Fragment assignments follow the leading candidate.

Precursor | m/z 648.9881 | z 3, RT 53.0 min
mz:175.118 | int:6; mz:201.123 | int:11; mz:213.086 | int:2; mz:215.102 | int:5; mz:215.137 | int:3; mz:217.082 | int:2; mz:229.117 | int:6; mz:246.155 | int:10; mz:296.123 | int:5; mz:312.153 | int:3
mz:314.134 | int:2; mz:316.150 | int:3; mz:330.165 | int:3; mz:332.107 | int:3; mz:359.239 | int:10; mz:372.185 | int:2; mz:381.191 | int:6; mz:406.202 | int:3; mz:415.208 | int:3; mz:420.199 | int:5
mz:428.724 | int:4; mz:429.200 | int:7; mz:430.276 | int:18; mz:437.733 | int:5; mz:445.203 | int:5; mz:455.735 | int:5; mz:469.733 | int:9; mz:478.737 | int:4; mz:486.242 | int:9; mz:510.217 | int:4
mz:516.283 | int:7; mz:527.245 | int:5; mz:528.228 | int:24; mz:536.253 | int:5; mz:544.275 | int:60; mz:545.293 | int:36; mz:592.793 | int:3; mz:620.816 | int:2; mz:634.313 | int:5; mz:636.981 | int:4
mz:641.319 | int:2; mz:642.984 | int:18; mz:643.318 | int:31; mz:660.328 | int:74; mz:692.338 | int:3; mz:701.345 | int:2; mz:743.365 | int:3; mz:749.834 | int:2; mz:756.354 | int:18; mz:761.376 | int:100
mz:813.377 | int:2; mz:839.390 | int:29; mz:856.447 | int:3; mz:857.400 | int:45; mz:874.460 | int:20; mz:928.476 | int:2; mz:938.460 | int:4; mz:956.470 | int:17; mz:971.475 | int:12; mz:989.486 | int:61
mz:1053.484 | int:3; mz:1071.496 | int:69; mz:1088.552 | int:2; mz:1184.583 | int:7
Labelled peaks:
y1 175.118
y2 246.155
y3 359.239
y4 430.276
y6 660.328
y7 761.376
y7++ 381.191
y8 874.460
y8++ 437.733
y9 989.486
y10 1088.552
y13++ 701.345
b4 445.203
b5 544.275
b7 756.354
b8 857.400
b9 956.470
b10 1071.496
b11 1184.583
y7-H2O 743.365
y7-H2O++ 372.185
y8-H2O 856.447
y8-H2O++ 428.724
y9-H2O 971.475
y9-H2O++ 486.242
y13-H2O++ 692.338
b8-H2O 839.390
b9-H2O 938.460
b10-H2O 1053.484
a5 516.283
a9 928.476
p-H2O+++ 642.984
p-NH3+++ 643.318
internal TV 201.123
internal PD 213.086
internal VD 215.102
internal LT 215.137
internal DT 217.082
internal DL 229.117
internal PDT-H2O 296.123
internal VPD 312.153
internal PDT 314.134
internal DTV 316.150
internal DLT 330.165
internal TDD 332.107
internal PDTVD 528.228
Leading candidate: PPSYVPDTVDLTDDALAR [secure, 99%]
Modifications: none; Calculated monoisotopic mass: 1943.9476 Da; Matched intensity: 88%; Bonds covered: 12 of 17; Organism: Homo sapiens; Measured neutral mass: 1943.942 Da; Order not fixed by the main ion series: P1-Y4, P6-D7

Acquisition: Origin (species): Homo sapiens. The peptide ions were fragmented by HCD.